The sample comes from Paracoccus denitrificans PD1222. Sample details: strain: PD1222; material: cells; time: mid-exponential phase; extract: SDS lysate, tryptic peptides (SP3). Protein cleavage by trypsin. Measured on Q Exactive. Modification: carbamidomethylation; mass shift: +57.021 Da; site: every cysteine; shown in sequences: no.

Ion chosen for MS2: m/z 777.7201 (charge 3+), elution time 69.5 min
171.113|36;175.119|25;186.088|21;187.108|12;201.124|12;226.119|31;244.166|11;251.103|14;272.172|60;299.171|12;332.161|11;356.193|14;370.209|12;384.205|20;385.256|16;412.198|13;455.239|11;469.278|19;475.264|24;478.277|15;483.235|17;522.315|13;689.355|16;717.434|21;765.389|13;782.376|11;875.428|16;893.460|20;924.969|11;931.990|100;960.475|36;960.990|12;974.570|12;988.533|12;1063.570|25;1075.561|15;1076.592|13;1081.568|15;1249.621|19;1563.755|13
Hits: {"GPAWAVSVADQGEGIDQQHLPR": "99%"}
PTMs: none; Calculated monoisotopic mass: 2330.1404 Da; Bonds covered: 13 of 21; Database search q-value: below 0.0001; Species: Paracoccus denitrificans; Observed mass: 2330.138 Da
Labelled peaks:
171.113|36 = AV internal;175.119|25 = y1;186.088|21 = QG internal;187.108|12 = VS internal;201.124|12 = ?;226.119|31 = b3;244.166|11 = ?;251.103|14 = ?;272.172|60 = y2;299.171|12 = ?;332.161|11 = ?;356.193|14 = ?;370.209|12 = ?;384.205|20 = a4;385.256|16 = y3;412.198|13 = b4;455.239|11 = a5;469.278|19 = ?;475.264|24 = ?;478.277|15 = ?;483.235|17 = b5;522.315|13 = y4;689.355|16 = y12 2+;717.434|21 = ?;765.389|13 = ?;782.376|11 = y14 2+;875.428|16 = y16 2+;893.460|20 = y7;924.969|11 = y17 2+;931.990|100 = ?;960.475|36 = y18 2+;960.990|12 = ?;974.570|12 = ?;988.533|12 = y8-H2O;1063.570|25 = y9;1075.561|15 = ?;1076.592|13 = ?;1081.568|15 = ?;1249.621|19 = y11;1563.755|13 = y14